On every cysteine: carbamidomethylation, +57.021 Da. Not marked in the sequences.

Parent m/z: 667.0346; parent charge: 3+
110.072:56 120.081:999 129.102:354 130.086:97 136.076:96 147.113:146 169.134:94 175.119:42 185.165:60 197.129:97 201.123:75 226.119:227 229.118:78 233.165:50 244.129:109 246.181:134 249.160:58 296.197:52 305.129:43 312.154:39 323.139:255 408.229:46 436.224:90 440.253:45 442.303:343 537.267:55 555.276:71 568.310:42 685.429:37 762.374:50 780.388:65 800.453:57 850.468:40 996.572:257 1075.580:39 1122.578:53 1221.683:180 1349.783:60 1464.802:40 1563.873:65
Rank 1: [Formyl]-FFIVDKPQPVDKDPVVK, 85%
Mods: formylation on the N-terminus
Chemical formula: C95H147N21O26
Calculated mass: 1998.0826 Da
Precursor error: -0.3 ppm
Bond coverage: 11 of 16
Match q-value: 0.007
Organism: Spodoptera frugiperda
Neutral mass: 1998.082 Da
Peak labels: 120.08 -> F immonium, 129.10 -> y1-H2O, 442.30 -> y4, 996.57 -> y9, 323.14 -> b2, 226.12 -> int. PQ, 1221.68 -> y11, 147.11 -> y1, 246.18 -> y2, 244.13 -> int. DK, 130.09 -> y1-NH3, 197.13 -> int. PV, 169.13 -> int. PV-CO, 436.22 -> b3, 555.28 -> int. PVDKD, 1563.87 -> y14, 1349.78 -> y12, 800.45 -> y7, 537.27 -> int. PQPVD, 296.20 -> int. PVV, 408.23 -> a3, 440.25 -> int. VDKP, 305.13 -> b2-H2O, 1464.80 -> y13, 312.15 -> int. PVD, 685.43 -> y6

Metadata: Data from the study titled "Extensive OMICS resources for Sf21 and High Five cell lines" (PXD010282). Species listed for the study: Spodoptera frugiperda and Trichoplusia ni. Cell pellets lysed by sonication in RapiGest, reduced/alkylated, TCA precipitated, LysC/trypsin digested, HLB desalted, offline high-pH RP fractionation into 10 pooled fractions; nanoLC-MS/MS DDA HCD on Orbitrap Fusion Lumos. The sample: strain: Sf21; material: cells; extract: tryptic peptides, high pH reversed-phase prefractionated; method: MaxQuant Andromeda peak list, HCD FTMS. For digestion, trypsin was used. Fragments with a clear isotope pattern were recalculated as singly charged ions.